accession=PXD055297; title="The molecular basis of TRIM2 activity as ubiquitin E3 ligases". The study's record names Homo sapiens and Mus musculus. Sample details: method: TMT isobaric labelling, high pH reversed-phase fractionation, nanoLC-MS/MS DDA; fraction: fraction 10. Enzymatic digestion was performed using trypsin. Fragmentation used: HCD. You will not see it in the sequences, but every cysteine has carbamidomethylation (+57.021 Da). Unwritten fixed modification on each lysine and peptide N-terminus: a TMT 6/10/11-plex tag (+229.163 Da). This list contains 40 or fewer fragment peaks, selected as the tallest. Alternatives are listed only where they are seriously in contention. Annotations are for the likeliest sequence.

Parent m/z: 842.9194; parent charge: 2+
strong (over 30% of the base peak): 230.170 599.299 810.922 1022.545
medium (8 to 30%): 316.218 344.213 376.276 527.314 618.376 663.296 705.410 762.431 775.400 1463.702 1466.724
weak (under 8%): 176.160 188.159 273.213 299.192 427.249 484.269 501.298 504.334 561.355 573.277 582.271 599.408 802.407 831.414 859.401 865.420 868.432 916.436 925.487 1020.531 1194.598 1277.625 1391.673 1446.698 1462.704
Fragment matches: whole tag at 230.17, a1 at 316.22, b1 at 344.21, y1 at 376.28, b2-CH4SO at 427.25, b3-CH4SO at 484.27, y2 at 504.33, y3 at 561.36, b4-CH4SO at 599.30, y4 at 618.38, b4 at 663.30, y5 at 705.41, y6 at 762.43, p-CH4SO^2 at 810.92, b7-CH4SO at 916.44, y7 at 925.49, y8 at 1022.55, y10 at 1194.60, y11-CH4SO at 1277.63
Best candidate: NM(ox)GDPYGSGGQK, probability 99%
Monoisotopic mass: 1683.8292 Da
Precursor error: -2.9 ppm
Matched intensity: 79%
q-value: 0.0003
Specificity: one end was not made by the enzyme
Order taken from the database: G3-D4